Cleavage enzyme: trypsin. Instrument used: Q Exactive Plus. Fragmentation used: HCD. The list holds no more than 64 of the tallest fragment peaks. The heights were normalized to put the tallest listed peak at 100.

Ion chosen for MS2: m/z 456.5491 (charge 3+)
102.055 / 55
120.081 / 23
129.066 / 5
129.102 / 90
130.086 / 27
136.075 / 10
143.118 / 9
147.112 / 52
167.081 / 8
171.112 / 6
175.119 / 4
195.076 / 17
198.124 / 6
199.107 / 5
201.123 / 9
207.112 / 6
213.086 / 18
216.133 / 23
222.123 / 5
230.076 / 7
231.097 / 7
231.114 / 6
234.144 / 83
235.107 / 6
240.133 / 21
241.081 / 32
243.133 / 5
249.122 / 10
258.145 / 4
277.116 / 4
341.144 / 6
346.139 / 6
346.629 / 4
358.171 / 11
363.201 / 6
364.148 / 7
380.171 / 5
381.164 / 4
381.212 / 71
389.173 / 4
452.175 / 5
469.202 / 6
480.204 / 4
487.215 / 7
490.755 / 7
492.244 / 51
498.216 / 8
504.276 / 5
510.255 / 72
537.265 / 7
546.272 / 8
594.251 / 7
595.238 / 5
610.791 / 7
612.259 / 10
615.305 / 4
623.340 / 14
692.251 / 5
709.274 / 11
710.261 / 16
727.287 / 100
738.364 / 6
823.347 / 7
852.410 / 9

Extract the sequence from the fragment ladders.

Precursor (3+) at m/z 456.5491: neutral mass 1366.625 Da.

Beginning at water plus a proton (19.018), read the y ions from the C-terminus:
y1 147.112: +128.094 = K
y2 234.144: +87.032 = S
y3 381.212: +147.068 = F
y4 510.255: +129.043 = E
y5 623.340: +113.085 = L/I
y6 738.364: +115.024 = D
y7 852.410: +114.046 = N
MH+ exceeds the last y ion by 515.22, corresponding to an unresolved gap

Partial sequence: [gap 515.22]NDLEFSK. Leu and Ile weigh the same, so both are written L.

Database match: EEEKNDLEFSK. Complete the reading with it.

515.22 = EEEK (calculated 515.223)
Whole peptide: calculated 1366.625 Da, measured 1366.625.

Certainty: 99%
Assignments: 147.112 y1+ | 234.144 y2+ | 381.212 y3+ | 510.255 y4+ | 623.340 y5+ | 738.364 y6+ | 852.410 y7+ | 490.755 y8++ | 129.102 y1-H2O+ | 130.086 y1-NH3+ | 216.133 y2-H2O+ | 363.201 y3-H2O+ | 492.244 y4-H2O+ | 546.272 y9-H2O++ | 610.791 y10-H2O++ | 241.081 b2-H2O+ | 498.216 b4-H2O+ | 612.259 b5-H2O+ | 727.287 b6-H2O+ | 364.148 b6-H2O++ | 102.055 a1+ | 231.097 a2+ | 207.112 int. FS-CO | 230.076 int. ND | 235.107 int. FS | 240.133 int. EK-H2O | 243.133 int. LE | 249.122 int. EF-CO | 258.145 int. EK | 277.116 int. EF | 358.171 int. KND | 487.215 int. EKND | 120.081 imm F